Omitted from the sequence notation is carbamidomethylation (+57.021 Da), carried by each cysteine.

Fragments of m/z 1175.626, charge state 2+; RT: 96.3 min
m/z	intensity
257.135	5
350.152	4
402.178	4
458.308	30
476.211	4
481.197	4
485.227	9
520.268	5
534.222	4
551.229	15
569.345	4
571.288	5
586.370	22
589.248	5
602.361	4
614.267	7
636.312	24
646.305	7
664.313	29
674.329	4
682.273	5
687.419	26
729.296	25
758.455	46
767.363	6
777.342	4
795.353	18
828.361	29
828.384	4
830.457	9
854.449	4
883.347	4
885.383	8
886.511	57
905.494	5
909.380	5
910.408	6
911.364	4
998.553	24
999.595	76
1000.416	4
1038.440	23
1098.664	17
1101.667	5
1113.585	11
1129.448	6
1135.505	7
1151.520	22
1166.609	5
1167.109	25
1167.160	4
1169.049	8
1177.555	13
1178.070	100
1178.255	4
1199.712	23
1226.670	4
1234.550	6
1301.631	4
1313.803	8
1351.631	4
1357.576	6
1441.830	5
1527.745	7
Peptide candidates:
#1 MGSGFALMNELTVIQATQGLLR | 65%
#2 MGSGFALMNELTVIQATQGLIR | 30%
These differ only by I and L, which have the same mass.
Observed mass: 2349.237 Da
Annotated peaks, taking the likeliest candidate: 458.308: y4+ | 551.229: b6+ | 569.345: y5-NH3+ | 586.370: y5+ | 646.305: b7-H2O+ | 664.313: b7+ | 687.419: y6+ | 758.455: y7+ | 767.363: a8+ | 777.342: b8-H2O+ | 795.353: b8+ | 886.511: y8+ | 999.595: y9+ | 1038.440: b10+ | 1098.664: y10+ | 1151.520: b11+ | 1166.609: parent-H2O++ | 1167.109: parent-NH3++ | 1199.712: y11+ | 1234.550: b12-H2O+ | 1351.631: b13+ | 1441.830: y13+

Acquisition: Taxon: Adineta vaga. Experimental condition: material: whole animal soluble protein extract. enzyme=trypsin. The instrument used was timsTOF Pro.